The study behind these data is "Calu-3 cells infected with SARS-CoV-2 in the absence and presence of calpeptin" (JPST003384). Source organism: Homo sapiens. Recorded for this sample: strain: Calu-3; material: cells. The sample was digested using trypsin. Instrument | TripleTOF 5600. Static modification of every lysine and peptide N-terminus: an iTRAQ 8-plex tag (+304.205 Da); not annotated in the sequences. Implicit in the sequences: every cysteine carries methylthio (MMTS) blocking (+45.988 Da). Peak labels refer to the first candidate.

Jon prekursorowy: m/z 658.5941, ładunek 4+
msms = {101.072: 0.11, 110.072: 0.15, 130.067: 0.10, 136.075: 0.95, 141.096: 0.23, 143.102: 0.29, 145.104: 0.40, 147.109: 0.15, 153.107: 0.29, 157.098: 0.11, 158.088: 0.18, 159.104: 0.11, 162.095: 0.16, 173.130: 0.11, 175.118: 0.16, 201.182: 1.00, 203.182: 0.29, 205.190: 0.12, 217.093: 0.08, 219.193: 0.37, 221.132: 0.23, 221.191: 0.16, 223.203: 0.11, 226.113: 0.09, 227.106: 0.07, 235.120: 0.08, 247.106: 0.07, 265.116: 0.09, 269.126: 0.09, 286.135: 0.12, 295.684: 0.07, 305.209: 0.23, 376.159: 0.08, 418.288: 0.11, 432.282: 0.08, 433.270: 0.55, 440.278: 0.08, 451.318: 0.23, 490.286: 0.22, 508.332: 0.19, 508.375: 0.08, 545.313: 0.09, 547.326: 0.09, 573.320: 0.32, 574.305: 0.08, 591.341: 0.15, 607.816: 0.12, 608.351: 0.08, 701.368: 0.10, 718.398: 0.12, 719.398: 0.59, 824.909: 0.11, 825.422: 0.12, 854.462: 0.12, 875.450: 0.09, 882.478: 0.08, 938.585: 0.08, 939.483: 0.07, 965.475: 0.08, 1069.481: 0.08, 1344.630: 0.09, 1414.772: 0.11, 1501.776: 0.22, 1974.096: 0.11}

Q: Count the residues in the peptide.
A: Length: 17 residues.

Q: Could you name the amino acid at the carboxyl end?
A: It is lysine (K).

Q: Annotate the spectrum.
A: 451.318 y1, 508.332 y2, 607.816 y7++, 1501.776 y10, 875.450 y12++, 433.270 b1, 490.286 b2, 591.341 b3, 719.398 b4, 573.320 b3-H2O, 574.305 b3-NH3, 101.072 Imm-Q, 136.075 Imm-Y, 305.209 intact tag

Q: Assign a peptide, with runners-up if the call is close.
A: QGTQYTFSSIEREEYGK
Certainty: very strong